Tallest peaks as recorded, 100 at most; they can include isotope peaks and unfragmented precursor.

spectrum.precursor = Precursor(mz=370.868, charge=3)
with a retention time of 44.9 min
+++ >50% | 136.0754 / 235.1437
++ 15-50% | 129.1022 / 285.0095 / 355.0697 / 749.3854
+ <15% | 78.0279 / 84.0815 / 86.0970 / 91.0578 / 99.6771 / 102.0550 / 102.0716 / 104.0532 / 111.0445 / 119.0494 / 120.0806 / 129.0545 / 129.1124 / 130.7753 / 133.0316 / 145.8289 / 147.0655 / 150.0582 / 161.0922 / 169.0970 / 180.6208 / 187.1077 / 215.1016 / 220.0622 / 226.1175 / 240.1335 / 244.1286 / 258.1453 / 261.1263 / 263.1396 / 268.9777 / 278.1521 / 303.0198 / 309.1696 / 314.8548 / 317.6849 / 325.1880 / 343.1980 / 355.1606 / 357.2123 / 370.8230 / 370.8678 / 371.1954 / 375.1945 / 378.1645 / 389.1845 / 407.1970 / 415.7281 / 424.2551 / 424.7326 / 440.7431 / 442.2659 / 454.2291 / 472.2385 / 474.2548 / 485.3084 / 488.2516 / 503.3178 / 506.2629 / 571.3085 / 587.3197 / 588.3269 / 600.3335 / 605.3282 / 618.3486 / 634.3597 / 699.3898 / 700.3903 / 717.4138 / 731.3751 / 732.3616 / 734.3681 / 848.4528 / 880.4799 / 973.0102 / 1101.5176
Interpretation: VYVDKVEKM, 0.99
PTMs: none | Calculated mass: 1109.5791 Da | Explained intensity: 68% | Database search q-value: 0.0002 | Taxon: Homo sapiens
Fragment ions:
| m/z | ion |
|---|---|
| 84.0815 | Imm-K-NH3 |
| 102.0550 | Imm-E |
| 104.0532 | Imm-M |
| 136.0754 | Imm-Y |
| 150.0582 | y1 |
| 187.1077 | int(VD-CO) |
| 215.1016 | int(VD) |
| 235.1437 | a2 |
| 240.1335 | int(EK-H2O) |
| 244.1286 | int(DK) |
| 258.1453 | int(EK) |
| 261.1263 | y2-NH3 |
| 263.1396 | b2 |
| 278.1521 | y2 |
| 309.1696 | y5-NH3++ |
| 317.6849 | y5++ |
| 343.1980 | int(VDK) |
| 357.2123 | int(KVE) |
| 370.8678 | prec+++ |
| 375.1945 | y6++ |
| 378.1645 | int(YVD) |
| 389.1845 | y3-H2O |
| 407.1970 | y3 |
| 415.7281 | y7-H2O++ |
| 424.7326 | y7++ |
| 442.2659 | int(VDKV) |
| 472.2385 | int(DKVE) |
| 485.3084 | int(KVEK) |
| 488.2516 | y4-H2O |
| 506.2629 | y4 |
| 587.3197 | b5-H2O |
| 588.3269 | b5-H2O 13C |
| 605.3282 | b5 |
| 634.3597 | y5 |
| 731.3751 | y6-H2O |
| 732.3616 | y6-NH3 |
| 749.3854 | y6 |
| 848.4528 | y7 |

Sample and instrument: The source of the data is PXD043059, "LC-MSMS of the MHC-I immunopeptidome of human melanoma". Sample source (organism): Homo sapiens. Experimental condition: extract: MHC class I immunoprecipitated peptides. The samples were not digested with a protease. MS used: orbitrap.